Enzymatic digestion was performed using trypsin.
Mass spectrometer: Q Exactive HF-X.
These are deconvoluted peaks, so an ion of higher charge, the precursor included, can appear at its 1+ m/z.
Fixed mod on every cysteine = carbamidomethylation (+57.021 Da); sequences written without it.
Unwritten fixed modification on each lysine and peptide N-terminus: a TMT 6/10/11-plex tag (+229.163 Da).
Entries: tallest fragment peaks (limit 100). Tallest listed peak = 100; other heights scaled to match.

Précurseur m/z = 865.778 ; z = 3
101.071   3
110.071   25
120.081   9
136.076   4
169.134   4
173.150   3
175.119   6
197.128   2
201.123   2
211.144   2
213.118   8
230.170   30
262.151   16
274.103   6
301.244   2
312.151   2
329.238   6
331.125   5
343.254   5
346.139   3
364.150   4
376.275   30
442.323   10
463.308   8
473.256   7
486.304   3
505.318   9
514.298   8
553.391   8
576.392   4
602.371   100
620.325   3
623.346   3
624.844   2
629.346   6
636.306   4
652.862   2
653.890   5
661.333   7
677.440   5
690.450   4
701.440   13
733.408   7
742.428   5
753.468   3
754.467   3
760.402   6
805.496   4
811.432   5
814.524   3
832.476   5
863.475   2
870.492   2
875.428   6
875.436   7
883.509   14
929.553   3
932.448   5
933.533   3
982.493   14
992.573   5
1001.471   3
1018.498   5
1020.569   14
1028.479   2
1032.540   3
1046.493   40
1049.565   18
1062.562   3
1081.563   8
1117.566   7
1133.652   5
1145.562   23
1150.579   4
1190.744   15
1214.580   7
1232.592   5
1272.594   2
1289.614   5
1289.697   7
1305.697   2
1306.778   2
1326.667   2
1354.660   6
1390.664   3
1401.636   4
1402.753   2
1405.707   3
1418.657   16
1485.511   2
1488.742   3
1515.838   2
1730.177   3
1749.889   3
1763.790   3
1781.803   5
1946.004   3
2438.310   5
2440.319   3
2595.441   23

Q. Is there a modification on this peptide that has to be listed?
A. Yes. Present: oxidation on M3.

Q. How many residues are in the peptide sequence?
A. Residues: 19.

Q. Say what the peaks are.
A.
immonium H 110.071
immonium F 120.081
internal VP-CO 169.134
internal VP 197.128
tag ion 230.170
internal SGE 274.103
internal FTD-H2O 346.139
internal FTD 364.150
y1+ 376.275
a2+ 486.304
y2+ 505.318
b2+ 514.298
y3+ 602.371
b10-H2O++ 636.306
b3+ 661.333
y4+ 701.440
b4+ 760.402
b5-CH4SO+ 811.432
y5+ 814.524
b5+ 875.428
y6+ 929.553
b6+ 932.448
b7-CH4SO+ 982.493
a7+ 1018.498
b7-H2O+ 1028.479
b7+ 1046.493
b8-CH4SO+ 1081.563
a8+ 1117.566
b8+ 1145.562
b9-H2O+ 1214.580
b9+ 1232.592
b10-NH3+ 1272.594
b10+ 1289.614
b11-CH4SO+ 1354.660
a11+ 1390.664
b11-NH3+ 1401.636
b11+ 1418.657
b14-H2O+ 1763.790
b14+ 1781.803

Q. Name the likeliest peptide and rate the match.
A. FHM(ox)VDGNVSGEFTDLVPEK
Certainty: confident

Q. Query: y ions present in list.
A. y1, y2, y3, y4, y5 and y6.

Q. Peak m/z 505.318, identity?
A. You are looking at y2+ at m/z 505.318, which corresponds to the last 2 residues (EK), charge 1+.

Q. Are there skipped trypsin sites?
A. No missed cleavages.